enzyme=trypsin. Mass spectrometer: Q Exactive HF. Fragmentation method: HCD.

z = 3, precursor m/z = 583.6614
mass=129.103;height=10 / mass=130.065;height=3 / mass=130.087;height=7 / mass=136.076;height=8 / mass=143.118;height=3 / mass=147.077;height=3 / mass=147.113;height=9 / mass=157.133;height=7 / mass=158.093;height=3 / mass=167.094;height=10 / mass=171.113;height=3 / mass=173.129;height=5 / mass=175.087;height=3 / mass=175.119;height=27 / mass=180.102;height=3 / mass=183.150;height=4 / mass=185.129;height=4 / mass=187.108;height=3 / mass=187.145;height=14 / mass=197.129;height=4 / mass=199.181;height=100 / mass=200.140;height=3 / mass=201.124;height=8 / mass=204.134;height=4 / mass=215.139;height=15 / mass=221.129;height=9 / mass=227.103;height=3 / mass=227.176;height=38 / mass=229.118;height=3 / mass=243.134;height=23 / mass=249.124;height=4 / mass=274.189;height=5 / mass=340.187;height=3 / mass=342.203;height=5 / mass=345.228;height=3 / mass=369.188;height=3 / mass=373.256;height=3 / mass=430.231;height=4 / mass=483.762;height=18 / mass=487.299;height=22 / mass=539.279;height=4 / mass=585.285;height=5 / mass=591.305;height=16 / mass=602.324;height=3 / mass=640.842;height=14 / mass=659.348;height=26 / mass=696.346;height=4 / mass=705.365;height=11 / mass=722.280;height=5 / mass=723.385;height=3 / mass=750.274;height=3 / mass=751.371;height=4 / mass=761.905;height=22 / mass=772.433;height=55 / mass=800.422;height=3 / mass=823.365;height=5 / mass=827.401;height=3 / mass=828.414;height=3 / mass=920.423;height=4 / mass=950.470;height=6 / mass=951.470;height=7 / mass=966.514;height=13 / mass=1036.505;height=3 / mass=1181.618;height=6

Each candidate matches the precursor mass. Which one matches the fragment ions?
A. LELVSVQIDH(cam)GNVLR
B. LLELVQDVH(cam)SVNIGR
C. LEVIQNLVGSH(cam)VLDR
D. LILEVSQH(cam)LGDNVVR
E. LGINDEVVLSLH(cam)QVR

The answer is LILEVSQH(cam)LGDNVVR, option D. Compare the matched b and y ions: 2 for A, 7 for B, 3 for C, 14 for D and 3 for E.

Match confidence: very likely
Peaks accounted for: 143.118 (LG-CO internal), 158.093 (y1-NH3), 171.113 (LG internal), 175.119 (y1), 187.108 (VS internal), 199.181 (a2), 201.124 (EV-CO internal), 215.139 (LE-CO internal), 227.176 (b2), 229.118 (EV internal), 243.134 (LE internal), 274.189 (y2), 342.203 (LEV internal), 373.256 (y3), 483.762 (y8++), 487.299 (y4), 539.279 (y9-NH3++), 591.305 (y10++), 602.324 (y5), 640.842 (y11++), 659.348 (y6), 705.365 (y12++), 761.905 (y13++), 772.433 (y7), 966.514 (y8)